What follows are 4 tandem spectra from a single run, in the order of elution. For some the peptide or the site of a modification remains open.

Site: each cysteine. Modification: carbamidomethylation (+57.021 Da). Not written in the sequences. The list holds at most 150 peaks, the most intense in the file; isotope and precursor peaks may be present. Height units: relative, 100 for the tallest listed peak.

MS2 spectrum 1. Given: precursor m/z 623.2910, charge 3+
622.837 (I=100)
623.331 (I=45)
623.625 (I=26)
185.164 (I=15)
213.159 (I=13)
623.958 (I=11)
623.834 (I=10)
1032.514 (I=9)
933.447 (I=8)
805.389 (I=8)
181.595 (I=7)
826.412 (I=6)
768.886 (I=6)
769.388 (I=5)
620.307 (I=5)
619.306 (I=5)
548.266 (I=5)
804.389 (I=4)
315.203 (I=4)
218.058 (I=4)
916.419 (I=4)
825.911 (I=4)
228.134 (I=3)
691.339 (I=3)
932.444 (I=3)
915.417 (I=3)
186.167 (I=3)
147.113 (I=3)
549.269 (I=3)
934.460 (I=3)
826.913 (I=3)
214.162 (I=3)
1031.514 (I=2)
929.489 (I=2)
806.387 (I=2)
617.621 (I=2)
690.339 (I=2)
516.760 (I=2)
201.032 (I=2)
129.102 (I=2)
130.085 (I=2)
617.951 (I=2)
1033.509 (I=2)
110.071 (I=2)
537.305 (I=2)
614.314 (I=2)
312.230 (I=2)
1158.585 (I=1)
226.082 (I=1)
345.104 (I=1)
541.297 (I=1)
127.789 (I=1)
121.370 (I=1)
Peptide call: GCNPSGHTQSVTTPEPAK (90%)
PTMs: only the fixed ones
Organism: Homo sapiens
Residues whose order the peaks leave open: G1-C2, P4-H7, T8-Q9, S10-T13, P14-E15, P16-A17
Interpreted peaks: 147.113 [y1], 315.203 [y3], 541.297 [y5], 929.489 [y9], 1158.585 [y11], 768.886 [y15^2], 825.911 [y16^2], 218.058 [b2], 129.102 [y1-H2O], 130.085 [y1-NH3], 617.621 [prec-NH3^3], 110.071 [H immonium], 617.951 [prec-NH3^3 M+1], 769.388 [y15^2 M+1], 826.412 [y16^2 M+1], 826.913 [y16^2 M+2]
Probably mixed in: VLVQNAAGSQEK/2 at m/z 622.33, with 213.159 [b2], 312.230 [b3], 548.266 [y5], 619.306 [y6], 690.339 [y7], 804.389 [y8], 932.444 [y9], 1031.514 [y10]

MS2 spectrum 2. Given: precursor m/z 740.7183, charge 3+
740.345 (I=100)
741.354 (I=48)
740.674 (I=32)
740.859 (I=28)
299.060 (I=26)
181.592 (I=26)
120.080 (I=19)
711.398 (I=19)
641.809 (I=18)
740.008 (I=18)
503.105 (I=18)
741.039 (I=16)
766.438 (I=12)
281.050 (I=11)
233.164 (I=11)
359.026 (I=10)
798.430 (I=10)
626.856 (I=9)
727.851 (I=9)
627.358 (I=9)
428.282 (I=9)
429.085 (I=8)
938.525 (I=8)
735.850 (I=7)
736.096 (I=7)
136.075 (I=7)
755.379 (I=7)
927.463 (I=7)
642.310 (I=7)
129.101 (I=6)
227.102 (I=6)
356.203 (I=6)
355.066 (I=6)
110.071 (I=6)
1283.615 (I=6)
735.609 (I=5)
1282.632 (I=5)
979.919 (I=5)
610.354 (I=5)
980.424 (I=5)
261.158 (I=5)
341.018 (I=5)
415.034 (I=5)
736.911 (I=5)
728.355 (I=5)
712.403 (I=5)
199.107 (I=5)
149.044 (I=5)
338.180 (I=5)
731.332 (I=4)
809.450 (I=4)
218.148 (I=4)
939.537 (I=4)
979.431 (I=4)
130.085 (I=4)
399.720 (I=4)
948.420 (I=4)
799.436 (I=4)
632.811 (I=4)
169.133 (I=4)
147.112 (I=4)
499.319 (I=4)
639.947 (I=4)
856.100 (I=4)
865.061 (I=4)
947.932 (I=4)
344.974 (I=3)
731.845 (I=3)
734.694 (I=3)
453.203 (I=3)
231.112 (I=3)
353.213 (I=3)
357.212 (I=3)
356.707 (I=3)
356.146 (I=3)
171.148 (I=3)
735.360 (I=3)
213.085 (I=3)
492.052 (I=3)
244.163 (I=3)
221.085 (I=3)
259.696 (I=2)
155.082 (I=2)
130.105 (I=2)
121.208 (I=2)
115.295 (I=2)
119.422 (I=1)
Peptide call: VGPVSAVGVTAPEEESPDAPLAK (99%)
PTMs: none
Organism: Homo sapiens
Residues whose order the peaks leave open: V1-V4, S5-V7, G8-V9, T10-A11, P12-E14, P17-D18, P20-L21
Interpreted peaks: 147.112 [y1], 218.148 [y2], 428.282 [y4], 499.319 [y5], 711.398 [y7], 356.203 [y7^2], 798.430 [y8], 399.720 [y8^2], 927.463 [y9], 1282.632 [y12], 641.809 [y12^2], 727.851 [y14^2], 353.213 [b4], 610.354 [b7], 766.438 [b9], 938.525 [b11], 130.085 [y1-NH3], 632.811 [y12-H2O^2], 129.101 [a2], 356.146 [internal PEE], 357.212 [internal VSAV], 356.707 [y7^2 M+1], 642.310 [y12^2 M+1], 712.403 [y7 M+1], 728.355 [y14^2 M+1], 799.436 [y8 M+1]

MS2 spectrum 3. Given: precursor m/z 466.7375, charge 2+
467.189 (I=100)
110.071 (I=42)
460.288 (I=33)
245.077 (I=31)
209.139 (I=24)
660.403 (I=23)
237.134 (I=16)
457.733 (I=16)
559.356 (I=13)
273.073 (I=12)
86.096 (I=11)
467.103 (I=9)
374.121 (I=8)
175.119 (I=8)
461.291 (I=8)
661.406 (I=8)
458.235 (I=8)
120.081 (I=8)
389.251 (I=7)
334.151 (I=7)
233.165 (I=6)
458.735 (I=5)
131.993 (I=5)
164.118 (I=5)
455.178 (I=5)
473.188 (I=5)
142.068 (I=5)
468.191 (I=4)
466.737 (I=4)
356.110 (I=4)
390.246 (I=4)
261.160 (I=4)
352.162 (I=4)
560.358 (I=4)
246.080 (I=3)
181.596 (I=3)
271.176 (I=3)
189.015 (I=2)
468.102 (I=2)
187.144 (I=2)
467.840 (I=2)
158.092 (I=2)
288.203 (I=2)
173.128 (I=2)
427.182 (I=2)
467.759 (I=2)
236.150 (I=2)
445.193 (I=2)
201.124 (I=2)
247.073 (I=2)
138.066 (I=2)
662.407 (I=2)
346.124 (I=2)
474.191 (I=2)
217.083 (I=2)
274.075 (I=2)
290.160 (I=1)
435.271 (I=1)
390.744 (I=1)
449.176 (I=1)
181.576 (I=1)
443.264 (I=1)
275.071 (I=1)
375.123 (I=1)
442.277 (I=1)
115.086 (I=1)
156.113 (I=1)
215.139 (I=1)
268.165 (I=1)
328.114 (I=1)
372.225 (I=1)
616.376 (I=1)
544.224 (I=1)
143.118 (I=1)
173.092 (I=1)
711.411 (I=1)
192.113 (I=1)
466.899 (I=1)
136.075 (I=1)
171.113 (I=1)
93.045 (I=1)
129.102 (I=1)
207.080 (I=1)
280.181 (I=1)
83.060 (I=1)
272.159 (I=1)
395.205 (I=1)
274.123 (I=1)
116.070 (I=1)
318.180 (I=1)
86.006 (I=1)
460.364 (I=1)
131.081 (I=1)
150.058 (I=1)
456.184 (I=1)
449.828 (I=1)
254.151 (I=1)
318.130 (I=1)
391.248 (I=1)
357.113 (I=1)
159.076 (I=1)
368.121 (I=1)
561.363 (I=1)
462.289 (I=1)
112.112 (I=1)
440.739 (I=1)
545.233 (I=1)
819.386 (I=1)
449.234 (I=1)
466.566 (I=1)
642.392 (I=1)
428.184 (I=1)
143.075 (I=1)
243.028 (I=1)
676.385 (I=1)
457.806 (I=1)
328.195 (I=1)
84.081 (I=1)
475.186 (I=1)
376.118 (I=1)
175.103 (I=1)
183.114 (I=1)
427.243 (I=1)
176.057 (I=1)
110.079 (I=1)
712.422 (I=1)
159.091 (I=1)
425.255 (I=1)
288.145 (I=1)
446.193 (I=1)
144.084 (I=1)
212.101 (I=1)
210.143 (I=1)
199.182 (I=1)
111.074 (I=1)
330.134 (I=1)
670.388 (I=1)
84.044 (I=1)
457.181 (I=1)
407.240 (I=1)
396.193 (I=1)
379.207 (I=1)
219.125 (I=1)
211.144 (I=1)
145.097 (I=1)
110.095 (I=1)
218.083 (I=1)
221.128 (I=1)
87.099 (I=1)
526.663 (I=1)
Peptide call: none found

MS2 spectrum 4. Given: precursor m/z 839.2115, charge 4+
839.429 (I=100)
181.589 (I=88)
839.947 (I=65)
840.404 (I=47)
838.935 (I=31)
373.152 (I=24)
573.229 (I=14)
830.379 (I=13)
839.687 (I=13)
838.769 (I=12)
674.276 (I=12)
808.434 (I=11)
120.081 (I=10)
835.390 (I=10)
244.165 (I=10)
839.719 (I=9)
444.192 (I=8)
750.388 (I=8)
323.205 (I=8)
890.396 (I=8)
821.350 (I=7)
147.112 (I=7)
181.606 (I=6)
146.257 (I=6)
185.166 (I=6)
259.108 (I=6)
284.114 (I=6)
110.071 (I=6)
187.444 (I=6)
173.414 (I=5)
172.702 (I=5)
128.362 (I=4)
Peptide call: no peptide assigned

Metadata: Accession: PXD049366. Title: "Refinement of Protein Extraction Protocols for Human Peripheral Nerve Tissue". Source organism: Homo sapiens. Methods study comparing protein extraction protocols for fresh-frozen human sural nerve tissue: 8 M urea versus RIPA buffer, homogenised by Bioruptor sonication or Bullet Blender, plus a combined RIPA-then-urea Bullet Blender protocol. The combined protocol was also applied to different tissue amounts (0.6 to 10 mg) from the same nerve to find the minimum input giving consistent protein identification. Conditions of this sample: material: sural nerve tissue, fresh frozen; extract: RIPA buffer, Bullet Blender. Digestion: trypsin. Instrument: Orbitrap Eclipse (fragmentation by HCD).